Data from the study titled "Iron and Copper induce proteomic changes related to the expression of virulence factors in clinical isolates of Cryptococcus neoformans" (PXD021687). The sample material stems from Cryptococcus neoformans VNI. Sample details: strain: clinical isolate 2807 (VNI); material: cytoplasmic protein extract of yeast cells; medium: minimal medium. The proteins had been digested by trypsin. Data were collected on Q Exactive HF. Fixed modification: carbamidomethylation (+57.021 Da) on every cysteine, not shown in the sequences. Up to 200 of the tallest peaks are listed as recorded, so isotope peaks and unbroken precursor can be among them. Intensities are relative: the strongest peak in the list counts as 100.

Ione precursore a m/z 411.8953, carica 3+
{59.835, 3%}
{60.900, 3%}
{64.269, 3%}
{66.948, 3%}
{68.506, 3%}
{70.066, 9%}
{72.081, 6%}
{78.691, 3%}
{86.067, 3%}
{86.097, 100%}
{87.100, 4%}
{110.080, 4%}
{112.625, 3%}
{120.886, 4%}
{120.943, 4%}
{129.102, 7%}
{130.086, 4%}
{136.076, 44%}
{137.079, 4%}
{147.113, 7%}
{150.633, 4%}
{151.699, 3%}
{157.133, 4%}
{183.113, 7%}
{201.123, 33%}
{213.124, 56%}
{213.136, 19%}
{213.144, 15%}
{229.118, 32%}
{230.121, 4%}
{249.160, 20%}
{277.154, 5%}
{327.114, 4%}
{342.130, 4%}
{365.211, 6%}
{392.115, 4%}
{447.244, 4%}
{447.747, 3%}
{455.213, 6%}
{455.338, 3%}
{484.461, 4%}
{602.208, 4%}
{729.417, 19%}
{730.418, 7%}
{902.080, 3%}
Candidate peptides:
* LDLYPEDLKK 0.90
Monoisotopic mass: 1232.6653 Da
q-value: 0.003
Protein match: Glutathione S-transferase omega-like 2 (CNAG_01893, J9VZJ8)
Location: 202-211
Protein's organism: Cryptococcus neoformans
Observed mass: 1232.664 Da
Order taken from the database: L1-D2, L3-Y4, P5-K9
Ions assigned: 147.11 is y1; 729.42 is y6; 365.21 is y6++; 229.12 is b2; 129.10 is y1-H2O; 130.09 is y1-NH3; 201.12 is a2; 249.16 is internal-LY-CO; 277.15 is internal-LY; 342.13 is internal-PED; 455.21 is internal-PEDL; 70.07 is Imm-P; 86.10 is Imm-L/I; 136.08 is Imm-Y; 87.10 is Imm-L/I iso1; 137.08 is Imm-Y iso1; 230.12 is b2 iso1; 730.42 is y6 iso1